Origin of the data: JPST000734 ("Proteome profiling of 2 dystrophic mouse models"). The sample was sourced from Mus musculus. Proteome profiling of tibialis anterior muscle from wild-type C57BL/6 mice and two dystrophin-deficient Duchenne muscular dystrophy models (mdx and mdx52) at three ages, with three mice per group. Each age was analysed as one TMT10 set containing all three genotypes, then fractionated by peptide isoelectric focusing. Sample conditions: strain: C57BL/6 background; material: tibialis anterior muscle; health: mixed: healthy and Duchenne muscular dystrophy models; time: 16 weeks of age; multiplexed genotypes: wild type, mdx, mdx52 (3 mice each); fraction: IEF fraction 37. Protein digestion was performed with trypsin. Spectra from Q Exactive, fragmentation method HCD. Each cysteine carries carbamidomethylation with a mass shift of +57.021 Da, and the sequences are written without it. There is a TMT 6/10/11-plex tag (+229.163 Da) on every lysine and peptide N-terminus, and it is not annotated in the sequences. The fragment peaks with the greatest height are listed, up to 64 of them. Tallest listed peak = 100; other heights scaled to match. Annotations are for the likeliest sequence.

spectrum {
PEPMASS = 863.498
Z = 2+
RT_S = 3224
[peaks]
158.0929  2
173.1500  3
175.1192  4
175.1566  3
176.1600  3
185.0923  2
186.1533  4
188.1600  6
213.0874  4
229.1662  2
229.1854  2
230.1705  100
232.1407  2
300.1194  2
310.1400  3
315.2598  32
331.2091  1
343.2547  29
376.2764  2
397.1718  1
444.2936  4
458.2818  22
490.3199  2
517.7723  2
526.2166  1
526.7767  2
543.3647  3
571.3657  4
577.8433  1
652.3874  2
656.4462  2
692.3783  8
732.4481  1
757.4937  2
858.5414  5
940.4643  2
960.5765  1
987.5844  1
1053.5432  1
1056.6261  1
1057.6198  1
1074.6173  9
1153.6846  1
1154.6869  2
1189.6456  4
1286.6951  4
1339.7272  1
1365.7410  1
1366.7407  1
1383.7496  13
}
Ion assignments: 158.0929 y1-NH3 | 175.1192 y1 | 185.0923 int. PD-CO | 213.0874 int. PD | 230.1705 intact tag | 232.1407 y2 | 300.1194 int. PDS | 310.1400 int. PPD | 315.2598 a1 | 331.2091 y3 | 343.2547 b1 | 397.1718 int. PPDS | 444.2936 y4 | 526.2166 int. PPDSE | 543.3647 y5 | 652.3874 b4 | 656.4462 y6 | 692.3783 y13 2+ | 757.4937 y7 | 858.5414 y8 | 987.5844 y9 | 1074.6173 y10 | 1189.6456 y11 | 1286.6951 y12 | 1365.7410 y13-H2O | 1366.7407 y13-H2O 13C | 1383.7496 y13
Suggested sequence: IPPDSETTLVLVGR 90%
Mods: only the fixed ones | Cleavages seen: 13 of 13 | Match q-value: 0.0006 | Organism: Mus musculus